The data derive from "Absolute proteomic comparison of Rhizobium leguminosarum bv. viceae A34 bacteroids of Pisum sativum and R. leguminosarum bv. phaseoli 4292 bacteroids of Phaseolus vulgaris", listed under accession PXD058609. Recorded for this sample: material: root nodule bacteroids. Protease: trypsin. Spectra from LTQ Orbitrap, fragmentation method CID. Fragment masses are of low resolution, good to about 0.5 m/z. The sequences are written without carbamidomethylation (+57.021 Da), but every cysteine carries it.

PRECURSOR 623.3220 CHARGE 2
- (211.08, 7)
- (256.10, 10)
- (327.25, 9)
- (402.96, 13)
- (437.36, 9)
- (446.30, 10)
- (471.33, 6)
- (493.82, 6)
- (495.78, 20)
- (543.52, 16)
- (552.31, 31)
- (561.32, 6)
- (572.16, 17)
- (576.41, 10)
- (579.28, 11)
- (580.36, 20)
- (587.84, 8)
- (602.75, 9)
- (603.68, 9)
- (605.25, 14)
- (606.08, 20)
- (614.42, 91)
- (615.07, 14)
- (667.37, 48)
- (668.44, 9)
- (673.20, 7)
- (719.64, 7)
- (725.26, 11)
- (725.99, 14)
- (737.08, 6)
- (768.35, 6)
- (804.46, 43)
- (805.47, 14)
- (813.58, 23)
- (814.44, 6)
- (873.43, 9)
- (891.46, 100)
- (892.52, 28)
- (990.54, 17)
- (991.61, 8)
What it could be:
1. AALVSHSNFGSR (confidence 0.99)
Elemental formula: C53H84N18O17 | Calculated monoisotopic mass: 1244.6262 Da | Precursor mass error: +2.6 ppm | Order taken from the database: N8-R12
Labelled peaks: b3 (256.10), a4 (327.25), y7++ (402.96), y8-H2O++ (437.36), y8++ (446.30), y9++ (495.78), y10-H2O++ (543.52), y10++ (552.31), b6-H2O (561.32), b6 (579.28), y5 (580.36), y11++ (587.84), precursor-H2O++ (614.42), y6 (667.37), y6 M+1 (668.44), y7 (804.46), y7 M+1 (805.47), y8-H2O (873.43), y8 (891.46), y8 M+1 (892.52), y9 (990.54), y9 M+1 (991.61)